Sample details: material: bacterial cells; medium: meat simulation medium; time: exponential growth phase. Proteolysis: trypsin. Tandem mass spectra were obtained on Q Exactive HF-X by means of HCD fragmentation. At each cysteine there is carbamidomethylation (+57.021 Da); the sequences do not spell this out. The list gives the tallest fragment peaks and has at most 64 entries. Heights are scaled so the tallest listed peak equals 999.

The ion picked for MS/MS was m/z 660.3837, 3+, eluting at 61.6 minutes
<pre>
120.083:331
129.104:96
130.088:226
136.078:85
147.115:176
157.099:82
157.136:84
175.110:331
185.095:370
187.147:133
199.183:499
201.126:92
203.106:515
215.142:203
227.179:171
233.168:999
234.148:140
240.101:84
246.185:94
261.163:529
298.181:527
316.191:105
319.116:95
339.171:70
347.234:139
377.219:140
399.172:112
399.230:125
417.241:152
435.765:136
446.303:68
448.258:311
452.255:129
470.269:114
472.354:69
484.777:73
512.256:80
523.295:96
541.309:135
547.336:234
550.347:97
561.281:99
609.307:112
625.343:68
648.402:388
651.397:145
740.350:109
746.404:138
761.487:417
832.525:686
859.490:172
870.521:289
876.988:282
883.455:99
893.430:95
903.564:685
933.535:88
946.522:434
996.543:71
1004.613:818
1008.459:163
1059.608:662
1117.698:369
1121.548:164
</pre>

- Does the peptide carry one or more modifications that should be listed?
  None.

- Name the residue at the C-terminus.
  Lysine, i.e. K.

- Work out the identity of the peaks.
  y1 +K (147.12); y2 +V (246.19); y4 +II (472.35); y7 +PWD (870.52); y7(2+) (435.77); y14(2+) (876.99); y15(2+) +L (933.54); b2 +LL (227.18); b7(2+) (417.24); b8 +Y (996.54); y1-18 (129.10); y1-17 (130.09); b4-17 (452.26); a2 (199.18); imm(Y) (136.08)

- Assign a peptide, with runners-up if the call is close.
  LLNQLNHYLPWDIIVK
Est. probability: 99%
Probably co-isolated: TTLTAAITTVLSK, 2+, precursor 660.40. Ions: b2 (203.11); y2 (234.15); b3 (316.19); y3 (347.23); y4 (446.30); y6 (648.40); y7 (761.49); y8 (832.53); y9 (903.56); y10 (1004.61); y11 (1117.70)